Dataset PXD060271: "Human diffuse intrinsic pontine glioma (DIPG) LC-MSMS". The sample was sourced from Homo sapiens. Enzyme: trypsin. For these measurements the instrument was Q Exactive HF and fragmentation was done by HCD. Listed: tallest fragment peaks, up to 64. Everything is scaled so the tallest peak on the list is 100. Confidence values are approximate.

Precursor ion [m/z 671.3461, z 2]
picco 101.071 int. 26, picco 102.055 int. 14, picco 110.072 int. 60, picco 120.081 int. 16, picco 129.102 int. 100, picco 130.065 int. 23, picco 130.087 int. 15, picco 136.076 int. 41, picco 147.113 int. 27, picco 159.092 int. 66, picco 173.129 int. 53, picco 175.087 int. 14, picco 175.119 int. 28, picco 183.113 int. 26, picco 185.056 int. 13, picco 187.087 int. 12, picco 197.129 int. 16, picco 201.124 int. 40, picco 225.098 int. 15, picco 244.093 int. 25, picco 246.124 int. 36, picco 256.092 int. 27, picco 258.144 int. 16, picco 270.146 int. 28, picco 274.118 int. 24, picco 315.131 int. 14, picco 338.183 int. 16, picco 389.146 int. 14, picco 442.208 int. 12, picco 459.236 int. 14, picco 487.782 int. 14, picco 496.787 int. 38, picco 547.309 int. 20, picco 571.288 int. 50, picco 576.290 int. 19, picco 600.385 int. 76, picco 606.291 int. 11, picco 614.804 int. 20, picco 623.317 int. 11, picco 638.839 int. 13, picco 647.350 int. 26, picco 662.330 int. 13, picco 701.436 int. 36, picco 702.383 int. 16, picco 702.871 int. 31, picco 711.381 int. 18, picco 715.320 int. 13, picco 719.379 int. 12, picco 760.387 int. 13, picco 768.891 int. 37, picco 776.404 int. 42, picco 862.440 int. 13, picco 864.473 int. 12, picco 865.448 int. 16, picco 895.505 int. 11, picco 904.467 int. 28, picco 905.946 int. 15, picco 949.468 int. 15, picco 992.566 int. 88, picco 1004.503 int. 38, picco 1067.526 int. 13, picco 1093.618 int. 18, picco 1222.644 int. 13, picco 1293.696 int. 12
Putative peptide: ISHGEVLEW(+15.99)QK, probability 90%
Modified residues: oxidation on W9
Elemental formula: C60H92N16O19
Bond coverage: 8 of 10
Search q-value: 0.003
Protein match: Serrate RNA effector molecule homolog (SRRT, Q9BXP5)
Location: 654-664
Taxon: Homo sapiens
Annotated peaks: 147.113 [y1], 606.291 [y4], 719.379 [y5], 1004.503 [y8], 571.288 [y9²⁺], 614.804 [y10²⁺], 201.124 [b2], 338.183 [b3], 623.317 [b6], 865.448 [b8], 1067.526 [b9], 129.102 [y1-H2O], 130.087 [y1-NH3], 258.144 [y2-NH3], 459.236 [y3-H2O], 183.113 [b2-H2O], 173.129 [a2], 662.330 [precursor-H2O²⁺], 101.071 [immonium Q], 102.055 [immonium E], 110.072 [immonium H], 159.092 [immonium W]